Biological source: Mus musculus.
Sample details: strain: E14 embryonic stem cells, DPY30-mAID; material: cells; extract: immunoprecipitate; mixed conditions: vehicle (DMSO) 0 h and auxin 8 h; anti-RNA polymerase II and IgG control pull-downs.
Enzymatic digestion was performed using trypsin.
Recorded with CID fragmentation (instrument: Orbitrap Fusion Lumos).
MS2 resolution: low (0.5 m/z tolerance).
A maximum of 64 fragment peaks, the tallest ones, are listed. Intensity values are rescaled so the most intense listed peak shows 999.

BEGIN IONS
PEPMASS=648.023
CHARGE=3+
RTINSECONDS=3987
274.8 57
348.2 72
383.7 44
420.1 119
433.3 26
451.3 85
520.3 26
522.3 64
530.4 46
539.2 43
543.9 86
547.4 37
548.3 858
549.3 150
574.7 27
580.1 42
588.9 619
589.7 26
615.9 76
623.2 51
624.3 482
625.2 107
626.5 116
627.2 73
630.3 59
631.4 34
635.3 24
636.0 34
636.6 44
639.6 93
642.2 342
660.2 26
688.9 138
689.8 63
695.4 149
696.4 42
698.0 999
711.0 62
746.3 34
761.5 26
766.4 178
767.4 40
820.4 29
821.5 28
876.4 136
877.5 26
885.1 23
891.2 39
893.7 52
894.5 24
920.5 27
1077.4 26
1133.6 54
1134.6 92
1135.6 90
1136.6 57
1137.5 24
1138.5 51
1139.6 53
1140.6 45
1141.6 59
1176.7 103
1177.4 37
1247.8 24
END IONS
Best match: [+304.2071]-SQQLDSNVAM[+15.9949]PK[+304.2071] (99%)
Chemical formula: C70[13C]14H142N18[15N]4O27S
Theoretical neutral mass: 1941.0487 Da
Share of listed intensity explained: 69%
Cleavages seen: 8 of 11
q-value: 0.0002
Protein's organism: Mus musculus
Stretches of unproven order: S1-Q2, Q3-L4, S6-N7
Fragment ions:
274.8 y2(2+)
348.2 y3(2+)
383.7 y4(2+)
451.3 y1
520.3 b2
539.2 b7(2+)
548.3 y2
549.3 y2 iso1
588.9 b8(2+)
624.3 b9(2+)
630.3 b3-H2O
642.2 prec-H2O(3+)
688.9 b10-H2O(2+)
695.4 y3
696.4 y3 iso1
698.0 b10(2+)
761.5 b4
766.4 y4
767.4 y4 iso1
876.4 b5
877.5 b5 iso1
1176.7 b8